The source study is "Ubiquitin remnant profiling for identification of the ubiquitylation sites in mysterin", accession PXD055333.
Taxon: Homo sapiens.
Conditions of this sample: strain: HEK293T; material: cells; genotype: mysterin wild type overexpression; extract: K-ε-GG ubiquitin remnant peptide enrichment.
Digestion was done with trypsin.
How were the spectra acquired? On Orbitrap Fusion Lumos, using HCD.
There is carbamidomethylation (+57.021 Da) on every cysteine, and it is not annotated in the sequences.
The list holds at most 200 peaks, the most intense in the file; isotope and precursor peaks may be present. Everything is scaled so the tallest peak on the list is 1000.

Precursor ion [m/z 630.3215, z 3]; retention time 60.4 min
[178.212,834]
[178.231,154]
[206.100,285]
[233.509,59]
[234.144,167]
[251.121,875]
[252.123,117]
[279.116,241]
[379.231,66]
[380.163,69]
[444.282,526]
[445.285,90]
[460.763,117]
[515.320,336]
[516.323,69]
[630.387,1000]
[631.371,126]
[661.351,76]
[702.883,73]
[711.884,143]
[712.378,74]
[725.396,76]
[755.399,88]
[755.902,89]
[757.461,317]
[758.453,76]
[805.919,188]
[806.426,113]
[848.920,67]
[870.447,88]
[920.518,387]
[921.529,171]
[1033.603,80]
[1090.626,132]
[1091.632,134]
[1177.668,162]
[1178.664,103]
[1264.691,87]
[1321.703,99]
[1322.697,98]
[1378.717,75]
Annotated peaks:
y2+	234.14
a2+	251.12
a2+ isotope	252.12
b2+	279.12
y6++	379.23
b3+	380.16
y4+	444.28
y4+ isotope	445.29
y7++	460.76
y5+	515.32
y5+ isotope	516.32
y12++	661.35
y13-H2O++	702.88
y13++	711.88
y14++	755.40
y14++ isotope	755.90
y6+	757.46
y15++	805.92
y15++ isotope	806.43
y16-H2O++	870.45
y7+	920.52
y7+ isotope	921.53
y8+	1033.60
y9+	1090.63
y9+ isotope	1091.63
y10+	1177.67
y10+ isotope	1178.66
y11+	1264.69
y12+	1321.70
y12+ isotope	1322.70
Top candidate: MFTSTGSSGLYK(gg)APLSK
Probability correct: 99%
Chemical formula: C83H133N21O27S; Precursor mass error: +1.4 ppm; Protein match: Ubiquitin-associated domain-containing protein 2 (UBAC2, Q8NBM4); Protein positions: 1-17; Species: Homo sapiens; Observed mass: 1887.943 Da; Residues whose order the peaks leave open: M1-F2, P14-L15, S16-K17